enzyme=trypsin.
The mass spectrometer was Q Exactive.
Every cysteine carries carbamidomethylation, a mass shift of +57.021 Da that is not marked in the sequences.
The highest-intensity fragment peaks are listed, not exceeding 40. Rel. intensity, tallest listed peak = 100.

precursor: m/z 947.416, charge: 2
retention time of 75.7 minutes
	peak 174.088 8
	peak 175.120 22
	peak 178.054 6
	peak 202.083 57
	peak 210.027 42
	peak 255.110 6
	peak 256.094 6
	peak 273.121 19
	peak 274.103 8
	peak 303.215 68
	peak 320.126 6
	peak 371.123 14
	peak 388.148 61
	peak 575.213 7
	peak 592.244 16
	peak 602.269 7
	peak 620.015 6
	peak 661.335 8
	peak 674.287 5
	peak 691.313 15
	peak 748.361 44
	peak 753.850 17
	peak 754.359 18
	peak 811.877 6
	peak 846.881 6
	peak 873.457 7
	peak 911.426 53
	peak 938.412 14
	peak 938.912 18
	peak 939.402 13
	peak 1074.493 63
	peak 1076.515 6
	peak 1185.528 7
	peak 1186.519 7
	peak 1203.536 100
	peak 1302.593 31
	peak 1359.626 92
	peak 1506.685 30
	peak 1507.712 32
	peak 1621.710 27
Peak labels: 175.120: y1 +R | 303.215: y2 +K | 661.335: y5 +END | 748.361: y6 +S | 911.426: y7 +Y | 1074.493: y8 +Y | 1203.536: y9 +E | 602.269: y9++ | 1302.593: y10 +V | 1359.626: y11 +G | 1506.685: y12 +F | 753.850: y12++ | 1621.710: y13 +D | 846.881: y14++ +A | 202.083: b2 +NS | 273.121: b3 +A | 388.148: b4 +D | 592.244: b6 +FG | 691.313: b7 +V | 1185.528: y9-H2O | 255.110: b3-H2O | 256.094: b3-NH3 | 371.123: b4-NH3 | 575.213: b6-NH3 | 674.287: b7-NH3 | 174.088: a2 | 938.412: p-H2O++ | 938.912: p-NH3++ | 274.103: internal SAD | 320.126: internal DFG
ID: NSADFGVEYYSENDKR
ID confidence: 0.99
Other possibilities: nothing close
PTMs: none
Chemical formula: C81H116N22O31
Intensity explained: 85%
Cleavages seen: 12 of 15
Measured neutral mass: 1892.817 Da
Order not fixed by the main ion series: N1-S2, E12-D14